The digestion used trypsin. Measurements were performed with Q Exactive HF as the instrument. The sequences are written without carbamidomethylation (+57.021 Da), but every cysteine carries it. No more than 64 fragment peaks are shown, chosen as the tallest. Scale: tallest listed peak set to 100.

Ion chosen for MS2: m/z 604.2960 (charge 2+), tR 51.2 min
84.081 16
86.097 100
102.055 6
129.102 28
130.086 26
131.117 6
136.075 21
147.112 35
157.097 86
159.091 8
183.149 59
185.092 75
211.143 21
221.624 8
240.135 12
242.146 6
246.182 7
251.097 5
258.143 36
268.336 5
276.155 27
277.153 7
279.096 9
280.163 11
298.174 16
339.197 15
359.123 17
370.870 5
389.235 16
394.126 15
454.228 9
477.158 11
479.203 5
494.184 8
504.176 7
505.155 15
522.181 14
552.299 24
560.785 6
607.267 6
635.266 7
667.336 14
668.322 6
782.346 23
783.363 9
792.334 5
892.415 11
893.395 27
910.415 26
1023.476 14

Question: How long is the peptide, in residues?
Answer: Residue count: 10.

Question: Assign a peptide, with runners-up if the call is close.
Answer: SPIQDDYIEK [0.99]

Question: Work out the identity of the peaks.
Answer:
84.08 → immonium K-NH3
86.10 → immonium L/I
102.06 → immonium E
129.10 → y1-H2O+
130.09 → y1-NH3+
136.08 → immonium Y
147.11 → y1+
157.10 → a2+
183.15 → internal PI-CO
185.09 → b2+
211.14 → internal PI
258.14 → y2-H2O+
276.16 → y2+
277.15 → internal YI
279.10 → internal DY
280.16 → b3-H2O+
298.17 → b3+
389.24 → y3+
394.13 → internal DDY
454.23 → internal PIQD
522.18 → internal QDDY
552.30 → y4+
560.79 → y9++
667.34 → y5+
782.35 → y6+
892.42 → y7-H2O+
893.40 → y7-NH3+
910.42 → y7+